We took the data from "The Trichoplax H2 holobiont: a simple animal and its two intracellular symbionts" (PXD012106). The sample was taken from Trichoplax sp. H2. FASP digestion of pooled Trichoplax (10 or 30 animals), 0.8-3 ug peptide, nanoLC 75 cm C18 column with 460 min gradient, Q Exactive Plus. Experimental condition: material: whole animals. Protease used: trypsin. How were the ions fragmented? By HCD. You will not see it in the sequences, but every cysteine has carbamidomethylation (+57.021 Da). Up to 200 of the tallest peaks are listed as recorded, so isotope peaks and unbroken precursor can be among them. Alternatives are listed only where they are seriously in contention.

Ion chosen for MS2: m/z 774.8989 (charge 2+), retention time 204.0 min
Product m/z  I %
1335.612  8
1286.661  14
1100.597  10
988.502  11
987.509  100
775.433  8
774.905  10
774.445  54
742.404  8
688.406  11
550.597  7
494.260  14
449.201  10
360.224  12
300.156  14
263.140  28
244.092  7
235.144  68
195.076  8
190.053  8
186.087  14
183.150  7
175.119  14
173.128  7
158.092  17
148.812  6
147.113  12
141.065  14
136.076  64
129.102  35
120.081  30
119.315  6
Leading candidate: YVGEIPADTESLVR
Confidence: probable, 90%
PTMs: none
Molecular formula: C68H109N17O24
Error: +0.1 ppm
Matched intensity: 57%
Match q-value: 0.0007
Precursor neutral mass: 1547.783 Da
Stretches of unproven order: Y1-V2, G3-E4, P6-V13
Labelled peaks:
  136.076 immonium Y
  158.092 y1-17
  175.119 y1
  235.144 a2
  263.140 b2
  300.156 GEI internal
  449.201 b4
  494.260 y9(2+)
  774.905 parent(2+)
  987.509 y9
  1100.597 y10
  1286.661 y12